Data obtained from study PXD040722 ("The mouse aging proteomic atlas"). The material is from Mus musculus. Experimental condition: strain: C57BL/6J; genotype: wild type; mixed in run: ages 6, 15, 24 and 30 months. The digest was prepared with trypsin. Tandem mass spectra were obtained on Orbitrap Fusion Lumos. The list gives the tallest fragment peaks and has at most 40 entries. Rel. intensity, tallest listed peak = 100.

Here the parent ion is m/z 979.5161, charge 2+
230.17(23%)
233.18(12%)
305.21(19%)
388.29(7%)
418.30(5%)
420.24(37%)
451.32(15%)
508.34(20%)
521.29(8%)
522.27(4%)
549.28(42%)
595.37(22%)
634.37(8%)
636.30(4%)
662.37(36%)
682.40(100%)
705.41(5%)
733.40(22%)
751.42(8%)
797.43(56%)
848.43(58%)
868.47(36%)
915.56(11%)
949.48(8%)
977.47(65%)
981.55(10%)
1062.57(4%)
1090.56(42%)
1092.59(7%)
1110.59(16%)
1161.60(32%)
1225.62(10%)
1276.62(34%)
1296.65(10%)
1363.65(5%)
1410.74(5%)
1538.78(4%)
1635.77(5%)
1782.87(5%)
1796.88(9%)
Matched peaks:
mz,ion
305.21,tag ion
420.24,b1
451.32,y1
508.34,y2
521.29,a2
549.28,b2
595.37,y3
634.37,a3
662.37,b3
682.40,y4
705.41,a4
733.40,b4
797.43,y5
848.43,b5
868.47,y6
949.48,a6
977.47,b6
981.55,y7
1062.57,a7
1090.56,b7
1092.59,y8-H2O
1110.59,y8
1161.60,b8
1225.62,y9
1276.62,b9
1296.65,y10
1363.65,b10
1538.78,y12
Leading candidate: [+304.2071]-DELADEIAN[+0.9840]SSGK[+304.2071] (firm, 99%)
Theoretical neutral mass: 1957.0137 Da
Intensity explained: 88%
Bond coverage: 12 of 12
Source protein: Myosin-9 (Myh9, Q8VDD5)
Protein positions: 1704-1716
Species: Mus musculus
Residues whose order the peaks leave open: none